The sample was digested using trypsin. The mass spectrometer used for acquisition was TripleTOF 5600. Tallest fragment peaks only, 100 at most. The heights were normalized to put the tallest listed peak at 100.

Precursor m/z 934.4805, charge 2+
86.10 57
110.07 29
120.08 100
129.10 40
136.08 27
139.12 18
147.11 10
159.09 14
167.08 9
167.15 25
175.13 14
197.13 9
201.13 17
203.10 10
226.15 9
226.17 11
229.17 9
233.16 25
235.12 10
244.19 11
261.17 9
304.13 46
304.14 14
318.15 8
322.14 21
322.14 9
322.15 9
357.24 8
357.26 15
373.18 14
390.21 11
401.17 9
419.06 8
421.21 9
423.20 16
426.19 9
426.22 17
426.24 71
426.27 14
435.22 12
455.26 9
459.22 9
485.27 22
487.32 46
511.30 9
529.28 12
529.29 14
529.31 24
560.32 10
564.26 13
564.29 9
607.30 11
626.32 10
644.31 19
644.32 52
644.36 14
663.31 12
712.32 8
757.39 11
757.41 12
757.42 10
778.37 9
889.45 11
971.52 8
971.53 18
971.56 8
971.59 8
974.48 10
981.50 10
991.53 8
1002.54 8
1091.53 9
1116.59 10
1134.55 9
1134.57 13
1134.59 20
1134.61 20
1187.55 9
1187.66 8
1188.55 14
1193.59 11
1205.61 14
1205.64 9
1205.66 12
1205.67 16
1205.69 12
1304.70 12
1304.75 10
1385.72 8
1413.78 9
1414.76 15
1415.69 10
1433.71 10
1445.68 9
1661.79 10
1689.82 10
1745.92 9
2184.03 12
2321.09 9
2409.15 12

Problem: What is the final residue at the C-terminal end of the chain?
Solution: Lysine (K).

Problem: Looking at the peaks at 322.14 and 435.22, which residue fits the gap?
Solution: Gap 113.08: leucine or isoleucine (L/I), residue mass 113.08.

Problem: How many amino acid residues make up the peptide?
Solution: Residue count: 17.

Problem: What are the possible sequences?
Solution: SSFLEVAYTLIN[Deamidated]GDLPK - 0.99

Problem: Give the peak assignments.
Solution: 120.08 = immonium F, 147.11 = y1, 304.13 = b3-H2O, 322.14 = b3, 357.26 = y3, 401.17 = internal IN[Deamidated]GD, 435.22 = b4, 511.30 = y5-H2O, 529.31 = y5, 564.26 = b5, 626.32 = y6-H2O, 644.32 = y6, 644.36 = y12-NH3++, 757.41 = y7, 971.53 = y9, 1116.59 = y10-H2O, 1134.59 = y10, 1205.64 = y11, 1304.70 = y12

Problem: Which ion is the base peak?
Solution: The peak at m/z 120.08 is assigned to immonium F, which represents the immonium ion of phenylalanine.

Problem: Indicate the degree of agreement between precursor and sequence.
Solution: -8.1 ppm, based on a calculated m/z of 934.4880.

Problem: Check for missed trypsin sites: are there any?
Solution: No, none.

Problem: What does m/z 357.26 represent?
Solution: mz=357.26; ion=y3; description=the last 3 residues (LPK), charge 1+